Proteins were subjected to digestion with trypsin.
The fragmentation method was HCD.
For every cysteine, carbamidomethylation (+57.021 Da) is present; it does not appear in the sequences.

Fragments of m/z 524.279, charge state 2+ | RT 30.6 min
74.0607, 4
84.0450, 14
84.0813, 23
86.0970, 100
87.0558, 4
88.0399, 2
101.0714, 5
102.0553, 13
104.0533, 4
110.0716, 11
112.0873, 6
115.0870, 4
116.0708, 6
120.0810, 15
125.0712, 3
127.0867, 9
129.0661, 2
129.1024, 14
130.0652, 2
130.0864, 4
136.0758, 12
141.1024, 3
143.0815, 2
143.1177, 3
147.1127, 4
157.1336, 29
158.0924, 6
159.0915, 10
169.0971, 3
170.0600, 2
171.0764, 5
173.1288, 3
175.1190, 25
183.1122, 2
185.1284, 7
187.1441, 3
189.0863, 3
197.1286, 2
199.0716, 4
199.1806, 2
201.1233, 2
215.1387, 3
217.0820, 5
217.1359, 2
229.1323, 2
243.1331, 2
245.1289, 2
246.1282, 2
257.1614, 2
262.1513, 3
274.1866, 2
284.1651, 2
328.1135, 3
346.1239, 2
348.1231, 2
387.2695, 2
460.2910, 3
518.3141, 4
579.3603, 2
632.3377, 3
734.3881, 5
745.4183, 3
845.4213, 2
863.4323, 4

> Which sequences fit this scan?
ALESEMLVR, near certain, 99%

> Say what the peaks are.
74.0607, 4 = ?
84.0450, 14 = imm E-H2O
84.0813, 23 = ?
86.0970, 100 = imm L/I
87.0558, 4 = ?
88.0399, 2 = ?
101.0714, 5 = ?
102.0553, 13 = imm E
104.0533, 4 = imm M
110.0716, 11 = ?
112.0873, 6 = imm R-NH3
115.0870, 4 = ?
116.0708, 6 = ?
120.0810, 15 = ?
125.0712, 3 = ?
127.0867, 9 = ?
129.0661, 2 = ?
129.1024, 14 = ?
130.0652, 2 = ?
130.0864, 4 = ?
136.0758, 12 = ?
141.1024, 3 = ?
143.0815, 2 = ?
143.1177, 3 = ?
147.1127, 4 = ?
157.1336, 29 = a2
158.0924, 6 = y1-NH3
159.0915, 10 = ?
169.0971, 3 = ?
170.0600, 2 = ?
171.0764, 5 = ?
173.1288, 3 = ?
175.1190, 25 = y1
183.1122, 2 = ?
185.1284, 7 = b2
187.1441, 3 = ?
189.0863, 3 = internal ES-CO
197.1286, 2 = ?
199.0716, 4 = internal ES-H2O
199.1806, 2 = ?
201.1233, 2 = ?
215.1387, 3 = internal LE-CO
217.0820, 5 = internal ES
217.1359, 2 = ?
229.1323, 2 = ?
243.1331, 2 = internal LE
245.1289, 2 = ?
246.1282, 2 = ?
257.1614, 2 = y2-NH3
262.1513, 3 = ?
274.1866, 2 = y2
284.1651, 2 = ?
328.1135, 3 = internal ESE-H2O
346.1239, 2 = internal ESE
348.1231, 2 = internal SEM
387.2695, 2 = y3
460.2910, 3 = ?
518.3141, 4 = y4
579.3603, 2 = ?
632.3377, 3 = ?
734.3881, 5 = y6
745.4183, 3 = ?
845.4213, 2 = y7-H2O
863.4323, 4 = y7

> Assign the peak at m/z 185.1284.
Ion b2 is the peak at m/z 185.1284: the first 2 residues (AL), charge 1+.